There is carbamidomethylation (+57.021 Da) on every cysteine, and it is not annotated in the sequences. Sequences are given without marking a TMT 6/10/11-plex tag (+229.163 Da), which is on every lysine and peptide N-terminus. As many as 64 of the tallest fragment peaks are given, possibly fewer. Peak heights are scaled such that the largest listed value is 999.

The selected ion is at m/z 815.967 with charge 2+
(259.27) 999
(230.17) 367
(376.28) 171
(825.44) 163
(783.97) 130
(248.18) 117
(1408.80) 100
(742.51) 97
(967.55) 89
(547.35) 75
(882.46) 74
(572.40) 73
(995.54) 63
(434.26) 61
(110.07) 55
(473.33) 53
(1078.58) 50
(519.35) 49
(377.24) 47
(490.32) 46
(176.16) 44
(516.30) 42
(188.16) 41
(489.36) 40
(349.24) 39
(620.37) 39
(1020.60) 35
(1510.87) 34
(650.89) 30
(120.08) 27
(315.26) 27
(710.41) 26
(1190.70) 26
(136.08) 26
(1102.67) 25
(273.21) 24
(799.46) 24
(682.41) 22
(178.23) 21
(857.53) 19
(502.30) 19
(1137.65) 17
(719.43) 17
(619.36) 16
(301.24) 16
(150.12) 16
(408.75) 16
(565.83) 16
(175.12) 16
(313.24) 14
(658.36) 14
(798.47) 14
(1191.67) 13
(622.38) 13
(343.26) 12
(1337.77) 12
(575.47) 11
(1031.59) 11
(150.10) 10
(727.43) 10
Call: FGLYDGIM[Oxidation]IK (prob. 99%)
Modifications: oxidation on M8 | Calculated mass: 1629.9206 Da | Matched intensity: 47% | Order not fixed by the main ion series: none
Fragment ions:
m/z 120.08: F immonium
m/z 136.08: Y immonium
m/z 230.17: tag ion
m/z 349.24: a1
m/z 376.28: y1
m/z 377.24: b1
m/z 434.26: b2
m/z 489.36: y2
m/z 519.35: a3
m/z 547.35: b3
m/z 572.40: y3-CH4SO
m/z 682.41: a4
m/z 710.41: b4
m/z 742.51: y5-CH4SO
m/z 783.97: prec-CH4SO 2+
m/z 825.44: b5
m/z 857.53: y6-CH4SO
m/z 882.46: b6
m/z 967.55: a7
m/z 995.54: b7
m/z 1020.60: y7-CH4SO
m/z 1078.58: b8-CH4SO
m/z 1190.70: y9-CH4SO
m/z 1191.67: b9-CH4SO

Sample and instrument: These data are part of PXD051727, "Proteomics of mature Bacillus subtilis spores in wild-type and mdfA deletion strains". Source organism: Bacillus subtilis PY79. Sample details: strain: PY79; material: mature spores; extract: high pH reversed-phase peptide fraction; fraction: 6. Digest: trypsin. Acquisition was done on Orbitrap Fusion.